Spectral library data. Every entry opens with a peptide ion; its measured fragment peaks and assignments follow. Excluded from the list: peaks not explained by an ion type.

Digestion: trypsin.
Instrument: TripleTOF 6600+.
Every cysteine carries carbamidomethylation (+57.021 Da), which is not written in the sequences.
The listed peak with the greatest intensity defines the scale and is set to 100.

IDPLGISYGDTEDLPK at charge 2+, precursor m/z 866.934
- mz:129.10; abundance:5; id:y1-18
- mz:244.17; abundance:25; id:y2
- mz:326.17; abundance:15; id:b3
- mz:357.25; abundance:12; id:y3
- mz:381.25; abundance:15; id:internal-PLGI
- mz:468.28; abundance:12; id:a5
- mz:472.27; abundance:5; id:y4
- mz:496.27; abundance:32; id:b5
- mz:609.36; abundance:37; id:b6
- mz:639.31; abundance:5; id:y12-17^2
- mz:696.39; abundance:10; id:b7
- mz:799.40; abundance:7; id:y7-18
- mz:859.46; abundance:12; id:b8
- mz:874.41; abundance:37; id:y8
- mz:1037.48; abundance:30; id:y9
- mz:1124.51; abundance:100; id:y10
- mz:1132.55; abundance:5; id:b11
- mz:1237.59; abundance:10; id:y11
- mz:1277.61; abundance:5; id:y12-17
- mz:1294.62; abundance:44; id:y12
- mz:1376.62; abundance:2; id:b13
- mz:1407.69; abundance:10; id:y13
- mz:1489.70; abundance:5; id:b14
- mz:1504.76; abundance:67; id:y14
Match confidence: 99%

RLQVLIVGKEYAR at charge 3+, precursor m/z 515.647
- mz:158.09; abundance:2; id:y1-17
- mz:191.12; abundance:1; id:b3-17^2
- mz:333.68; abundance:1; id:y5^2
- mz:362.20; abundance:1; id:y6^2
- mz:411.73; abundance:1; id:y7^2
- mz:411.78; abundance:2; id:b7^2
- mz:497.32; abundance:3; id:b4
- mz:538.26; abundance:5; id:y4
- mz:610.40; abundance:9; id:b5
- mz:666.36; abundance:2; id:y5
- mz:695.50; abundance:2; id:a6
- mz:723.38; abundance:16; id:y6
- mz:723.49; abundance:14; id:b6
- mz:794.56; abundance:1; id:a7
- mz:822.46; abundance:4; id:y7
- mz:822.56; abundance:3; id:b7
- mz:879.58; abundance:2; id:b8
- mz:1544.93; abundance:100; id:prec
Match confidence: 99%

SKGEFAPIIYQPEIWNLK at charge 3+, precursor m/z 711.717
- mz:120.08; abundance:6; id:F immonium
- mz:129.10; abundance:2; id:y1-18
- mz:136.08; abundance:18; id:Y immonium
- mz:227.10; abundance:3; id:internal-PE
- mz:249.16; abundance:3; id:internal-IY-28
- mz:277.16; abundance:3; id:internal-IY
- mz:324.23; abundance:2; id:internal-PII
- mz:340.19; abundance:4; id:internal-PEI
- mz:357.22; abundance:2; id:y3-17
- mz:359.18; abundance:7; id:b7^2
- mz:374.24; abundance:6; id:y3
- mz:505.28; abundance:3; id:y8-18^2
- mz:549.27; abundance:2; id:b5
- mz:553.80; abundance:2; id:b10^2
- mz:560.32; abundance:6; id:y4
- mz:587.30; abundance:3; id:y9-17^2
- mz:620.30; abundance:15; id:b6
- mz:673.40; abundance:9; id:y5
- mz:717.35; abundance:4; id:b7
- mz:757.42; abundance:3; id:y12^2
- mz:802.45; abundance:10; id:y6
- mz:812.42; abundance:2; id:b8-18
- mz:830.44; abundance:40; id:b8
- mz:881.50; abundance:2; id:y7-18
- mz:899.50; abundance:100; id:y7
- mz:915.54; abundance:4; id:a9
- mz:943.53; abundance:48; id:b9
- mz:1010.53; abundance:9; id:y8-17
- mz:1027.56; abundance:9; id:y8
- mz:1088.58; abundance:2; id:b10-18
- mz:1106.59; abundance:15; id:b10
- mz:1173.61; abundance:3; id:y9-17
- mz:1190.62; abundance:13; id:y9
- mz:1234.65; abundance:7; id:b11
Match confidence: 99%

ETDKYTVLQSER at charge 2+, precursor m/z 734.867
- mz:346.13; abundance:1; id:b3
- mz:391.19; abundance:1; id:y3
- mz:456.21; abundance:1; id:b4-18
- mz:474.22; abundance:2; id:b4
- mz:519.26; abundance:2; id:y4
- mz:562.32; abundance:2; id:y9^2
- mz:619.27; abundance:3; id:b5-18
- mz:619.81; abundance:2; id:y10^2
- mz:632.34; abundance:5; id:y5
- mz:637.28; abundance:3; id:b5
- mz:720.32; abundance:1; id:b6-18
- mz:731.40; abundance:3; id:y6
- mz:738.33; abundance:1; id:b6
- mz:832.45; abundance:13; id:y7
- mz:837.40; abundance:2; id:b7
- mz:995.51; abundance:12; id:y8
- mz:1294.63; abundance:1; id:b11
- mz:1339.69; abundance:1; id:y11
- mz:1468.73; abundance:100; id:prec
Match confidence: 99%

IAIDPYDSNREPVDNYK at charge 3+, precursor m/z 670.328
- mz:157.13; abundance:25; id:a2
- mz:185.13; abundance:54; id:b2
- mz:298.21; abundance:7; id:b3
- mz:300.15; abundance:7; id:internal-AID
- mz:413.24; abundance:6; id:b4
- mz:424.21; abundance:11; id:y3
- mz:539.24; abundance:5; id:y4
- mz:611.30; abundance:5; id:y10^2
- mz:735.38; abundance:6; id:y6
- mz:1596.73; abundance:100; id:y13
- mz:1711.75; abundance:60; id:y14
- mz:1824.83; abundance:57; id:y15
- mz:1895.88; abundance:37; id:y16
Match confidence: 98%

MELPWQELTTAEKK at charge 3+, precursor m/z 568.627
- mz:102.05; abundance:2; id:E immonium
- mz:104.05; abundance:17; id:M immonium
- mz:129.10; abundance:3; id:y1-18
- mz:147.11; abundance:2; id:y1
- mz:159.09; abundance:2; id:W immonium
- mz:215.14; abundance:2; id:internal-LT
- mz:233.10; abundance:27; id:a2
- mz:261.09; abundance:55; id:b2
- mz:275.21; abundance:7; id:y2
- mz:284.14; abundance:6; id:internal-PW
- mz:302.14; abundance:2; id:internal-TAE
- mz:374.18; abundance:16; id:b3
- mz:404.24; abundance:2; id:y3
- mz:412.20; abundance:3; id:internal-PWQ
- mz:471.23; abundance:2; id:b4
- mz:475.29; abundance:5; id:y4
- mz:515.78; abundance:2; id:y9-17^2
- mz:524.29; abundance:2; id:y9^2
- mz:541.24; abundance:5; id:internal-PWQE
- mz:562.96; abundance:2; id:prec-17^3
- mz:576.33; abundance:7; id:y5
- mz:654.32; abundance:5; id:internal-PWQEL
- mz:677.38; abundance:21; id:y6
- mz:755.37; abundance:2; id:internal-PWQELT
- mz:785.36; abundance:3; id:b6
- mz:790.46; abundance:12; id:y7
- mz:914.40; abundance:11; id:b7
- mz:919.51; abundance:19; id:y8
- mz:1029.57; abundance:2; id:y9-18
- mz:1030.55; abundance:3; id:y9-17
- mz:1047.57; abundance:17; id:y9
- mz:1233.65; abundance:9; id:y10
- mz:1312.70; abundance:5; id:y11-18
- mz:1330.70; abundance:100; id:y11
- mz:1443.79; abundance:67; id:y12
- mz:1554.81; abundance:5; id:y13-18
- mz:1572.82; abundance:25; id:y13
- mz:1703.87; abundance:11; id:prec
Match confidence: 99%